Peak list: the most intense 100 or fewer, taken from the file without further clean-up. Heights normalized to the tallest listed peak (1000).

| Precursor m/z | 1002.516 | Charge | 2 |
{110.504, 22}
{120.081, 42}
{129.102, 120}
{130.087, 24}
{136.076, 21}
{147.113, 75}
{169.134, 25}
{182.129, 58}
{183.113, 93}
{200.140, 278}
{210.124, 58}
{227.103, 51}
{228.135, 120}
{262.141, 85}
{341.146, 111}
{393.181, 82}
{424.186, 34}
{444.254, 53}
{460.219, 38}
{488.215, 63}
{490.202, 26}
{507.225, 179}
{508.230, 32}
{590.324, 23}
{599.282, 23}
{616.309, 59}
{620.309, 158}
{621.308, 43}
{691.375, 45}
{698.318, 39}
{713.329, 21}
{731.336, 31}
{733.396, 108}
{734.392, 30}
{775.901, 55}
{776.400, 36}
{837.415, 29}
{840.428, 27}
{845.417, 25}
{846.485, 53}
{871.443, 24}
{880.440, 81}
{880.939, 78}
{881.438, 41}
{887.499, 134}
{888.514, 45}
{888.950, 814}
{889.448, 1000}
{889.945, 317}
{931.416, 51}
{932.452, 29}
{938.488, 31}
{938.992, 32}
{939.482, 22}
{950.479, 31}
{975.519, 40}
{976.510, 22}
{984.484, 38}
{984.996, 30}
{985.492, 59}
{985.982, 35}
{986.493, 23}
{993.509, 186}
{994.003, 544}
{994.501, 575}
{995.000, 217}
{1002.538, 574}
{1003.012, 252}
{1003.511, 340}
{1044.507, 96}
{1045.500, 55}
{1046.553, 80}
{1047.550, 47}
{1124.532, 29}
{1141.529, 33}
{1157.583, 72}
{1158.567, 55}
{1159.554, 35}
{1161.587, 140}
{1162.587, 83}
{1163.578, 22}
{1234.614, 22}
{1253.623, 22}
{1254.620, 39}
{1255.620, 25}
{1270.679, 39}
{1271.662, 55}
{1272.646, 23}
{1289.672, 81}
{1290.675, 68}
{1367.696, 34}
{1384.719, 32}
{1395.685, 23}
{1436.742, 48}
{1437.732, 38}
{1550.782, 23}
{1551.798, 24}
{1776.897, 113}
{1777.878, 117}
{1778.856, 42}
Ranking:
#1 QVPENFKDAEIILNMDK, uncertain
#2 QVPENFKDAELILNMDK, uncertain
Precursor neutral mass: 2003.017 Da
Ions assigned (best match): imm(F) at 120.081, y_1-18 at 129.102, y_1-17 at 130.087, y_1 at 147.113, a_2 at 200.140, b_2-18 at 210.124, internal PE at 227.103, b_2 at 228.135, y_2 at 262.141, internal PEN at 341.146, y_3 at 393.181, internal PENF at 488.215, y_4-17 at 490.202, y_4 at 507.225, y_4 13C at 508.230, internal PENFK at 616.309, y_5 at 620.309, y_5 13C at 621.308, b_6-17 at 698.318, internal PENFKD at 731.336, y_6 at 733.396, y_13^2+ at 775.901, y_13^2+ 13C at 776.400, y_14^2+ at 840.428, y_7 at 846.485, y_15-17^2+ at 880.440, y_15-17^2+ 13C at 880.939, y_15-17^2+ 13C2 at 881.438, y_15^2+ at 888.950, y_15^2+ 13C at 889.448, y_15^2+ 13C2 at 889.945, y_16^2+ at 938.488, y_16^2+ 13C at 938.992, y_8 at 975.519, precursor-18^2+ at 993.509, precursor-17^2+ at 994.003, precursor-17^2+ 13C at 994.501, precursor-17^2+ 13C2 at 995.000, y_9 at 1046.553, y_9 13C at 1047.550, b_10-17 at 1141.529, b_10 at 1158.567, y_10 at 1161.587, y_10 13C at 1162.587, b_11-18 at 1253.623, b_11-17 at 1254.620, b_11-17 13C at 1255.620, y_11-18 at 1271.662, y_11-17 at 1272.646, y_11 at 1289.672, y_11 13C at 1290.675, b_12-17 at 1367.696, b_12 at 1384.719, y_12 at 1436.742, y_13 at 1550.782, y_13 13C at 1551.798, y_15 at 1776.897

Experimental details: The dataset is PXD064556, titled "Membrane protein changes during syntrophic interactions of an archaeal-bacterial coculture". The study's record names Nitratidesulfovibrio vulgaris str. Hildenborough and Methanococcus maripaludis S2. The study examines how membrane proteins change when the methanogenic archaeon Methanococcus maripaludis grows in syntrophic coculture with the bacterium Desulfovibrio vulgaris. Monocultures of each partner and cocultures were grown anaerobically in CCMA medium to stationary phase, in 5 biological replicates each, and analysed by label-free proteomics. Stationary-phase cells pelleted, washed, sonicated in Tris; 100 µg protein reduced, alkylated and trypsin-digested by protein aggregation capture; peptides analysed by EASY nanoLC1000 with Orbitrap Exploris 480 MS/MS, label-free. Peptides were produced with trypsin as the protease. These are HCD spectra acquired on Orbitrap Exploris 480.